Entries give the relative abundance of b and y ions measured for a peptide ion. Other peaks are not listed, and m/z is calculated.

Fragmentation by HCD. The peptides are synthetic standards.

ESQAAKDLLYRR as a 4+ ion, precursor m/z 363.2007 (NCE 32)
175.12 <97> y1; 247.65 <7> y3^2; 304.19 <14> y4^2; 345.54 <14> y8^3
360.73 <98> y5^2; 369.22 <8> y9^3; 418.24 <100> y6^2; 482.29 <73> y7^2
494.28 <10> y3; 517.81 <67> y8^2; 553.33 <23> y9^2

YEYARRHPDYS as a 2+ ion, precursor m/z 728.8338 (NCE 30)
269.11 <1> y2; 293.11 <3> b2; 481.19 <6> y4; 488.74 <6> b7^2
582.78 <19> y9^2; 594.78 <100> b9^2; 618.25 <4> y5; 676.31 <7> b10^2
683.31 <4> b5; 774.35 <1> y6; 839.42 <4> b6

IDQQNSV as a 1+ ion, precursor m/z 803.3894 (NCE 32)
205.12 <16> y2; 229.12 <35> b2; 319.16 <7> y3; 357.18 <100> b3
447.22 <25> y4; 485.24 <53> b4; 575.28 <8> y5; 599.28 <25> b5
686.31 <17> b6

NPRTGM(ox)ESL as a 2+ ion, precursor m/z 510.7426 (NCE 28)
132.10 <57> y1; 212.10 <4> b2; 219.13 <99> y2; 263.64 <2> b5^2
337.16 <34> b6^2; 348.18 <7> y3; 368.20 <36> b3; 401.68 <80> b7^2
445.20 <87> b8^2; 453.72 <40> y8^2; 469.25 <15> b4; 495.21 <3> y4
526.27 <17> b5; 552.23 <2> y5; 653.28 <8> y6; 673.31 <60> b6
802.35 <100> b7; 809.38 <12> y7; 889.38 <52> b8; 906.43 <11> y8

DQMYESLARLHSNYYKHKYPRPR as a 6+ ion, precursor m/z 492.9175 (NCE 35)
175.12 <52> y1; 244.09 <94> b2; 263.17 <13> y4^2; 272.17 <19> y2
318.52 <35> y7^3; 344.70 <16> y5^2; 361.22 <6> y8^3; 375.13 <6> b3
408.75 <42> y6^2; 415.57 <6> y9^3; 428.27 <6> y3; 469.93 <13> y10^3
477.28 <100> y7^2; 507.94 <13> y11^3; 525.33 <26> y4; 536.95 <32> y12^3
541.32 <52> y8^2; 582.64 <13> y13^3; 620.33 <6> y14^3; 622.85 <35> y9^2
672.37 <10> y15^3; 688.39 <16> y5; 696.05 <29> y16^3; 704.39 <26> y10^2
733.74 <19> y17^3; 761.41 <16> y11^2; 762.75 <42> y18^3; 804.92 <26> y12^2
805.76 <19> y19^3; 816.48 <10> y6; 873.45 <3> y13^2; 953.54 <3> y7

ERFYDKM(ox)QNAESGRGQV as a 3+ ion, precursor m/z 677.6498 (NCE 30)
286.15 <16> b2; 493.72 <11> b7^2; 516.29 <26> y5; 557.75 <26> b8^2
596.28 <26> b4; 596.77 <11> y11^2; 603.32 <84> y6; 614.77 <21> b9^2
650.29 <53> b10^2; 660.82 <21> y12^2; 711.31 <47> b5; 714.81 <16> b11^2
732.36 <100> y7; 758.33 <11> b12^2; 803.40 <84> y8; 839.40 <53> b6
873.40 <11> y15^2; 917.44 <63> y9; 986.44 <11> b7; 1045.50 <26> y10

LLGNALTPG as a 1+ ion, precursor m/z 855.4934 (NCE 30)
173.09 <49> y2; 227.18 <28> b2; 274.14 <40> y3; 284.20 <9> b3
398.24 <23> b4; 469.28 <100> b5; 582.36 <29> b6; 683.41 <40> b7

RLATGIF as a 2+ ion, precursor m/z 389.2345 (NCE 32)
166.09 <83> y1; 270.19 <1> b2; 279.17 <1> y2; 341.23 <2> b3
442.28 <4> b4; 499.30 <100> b5; 612.38 <38> b6

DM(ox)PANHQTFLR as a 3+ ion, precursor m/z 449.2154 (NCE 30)
175.12 <15> y1; 263.07 <18> b2; 288.20 <4> y2; 401.22 <12> y6^2
435.27 <9> y3; 458.24 <16> y7^2; 493.76 <17> y8^2; 536.32 <33> y4
542.29 <100> y9^2; 664.38 <30> y5; 801.44 <19> y6; 915.48 <16> y7
986.52 <6> y8

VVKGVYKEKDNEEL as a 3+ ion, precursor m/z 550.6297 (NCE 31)
132.10 <57> y1; 199.14 <29> b2; 261.14 <5> y2; 384.26 <8> b4
483.33 <8> b5; 573.83 <6> b10^2; 630.85 <5> b11^2; 646.39 <7> b6
662.33 <22> y11^2; 695.37 <35> b12^2; 726.37 <100> y12^2; 747.35 <5> y6
759.89 <50> b13^2; 775.91 <27> y13^2; 876.39 <8> y7; 1004.49 <3> y8
1167.55 <5> y9

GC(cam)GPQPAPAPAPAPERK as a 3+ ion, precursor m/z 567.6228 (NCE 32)
218.06 <12> b2; 265.16 <7> y4^2; 275.08 <5> b3; 303.21 <4> y2
349.20 <61> y6^2; 384.72 <2> y7^2; 433.25 <38> y8^2; 468.77 <3> y9^2
500.19 <15> b5; 517.29 <40> y10^2; 529.31 <40> y4; 552.81 <10> y11^2
597.24 <3> b6; 600.35 <10> y5; 601.34 <64> y12^2; 665.37 <2> y13^2
668.28 <19> b7; 697.40 <100> y6; 713.89 <9> y14^2; 742.40 <24> y15^2
765.33 <2> b8; 768.44 <11> y7; 836.37 <38> b9; 865.49 <40> y8
936.53 <5> y9; 1004.46 <13> b11; 1033.58 <20> y10; 1201.67 <13> y12

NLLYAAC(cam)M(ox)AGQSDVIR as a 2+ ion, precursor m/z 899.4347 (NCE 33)
175.12 <27> y1; 228.13 <82> b2; 288.20 <13> y2; 341.22 <100> b3
387.27 <22> y3; 502.30 <11> y4; 504.28 <12> b4; 575.32 <6> b5
576.76 <7> y10^2; 589.33 <19> y5; 612.28 <3> y11^2; 646.36 <4> b6
647.80 <2> y12^2; 717.39 <18> y6; 729.33 <3> y13^2; 774.41 <34> y7
845.45 <28> y8; 992.48 <15> y9; 1152.51 <21> y10; 1223.55 <27> y11
1294.59 <31> y12; 1296.57 <7> b12; 1457.65 <22> y13; 1570.74 <4> y14

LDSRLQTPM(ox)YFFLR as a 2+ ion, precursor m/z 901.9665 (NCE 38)
175.12 <100> y1; 288.20 <11> y2; 435.27 <11> y3; 472.25 <21> b4
529.77 <11> b9^2; 582.34 <16> y4; 585.34 <11> b5; 713.39 <16> b6
745.40 <21> y5; 787.91 <37> y12^2; 814.44 <16> b7; 989.49 <11> y7
1058.53 <5> b9; 1368.66 <5> b11

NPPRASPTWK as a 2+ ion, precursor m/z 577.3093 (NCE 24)
147.11 <94> y1; 212.10 <12> b2; 333.19 <61> y2; 504.26 <25> b9^2
520.29 <74> y9^2; 531.29 <17> y4; 623.33 <21> b6; 821.43 <100> b8
942.52 <28> y8; 1007.51 <79> b9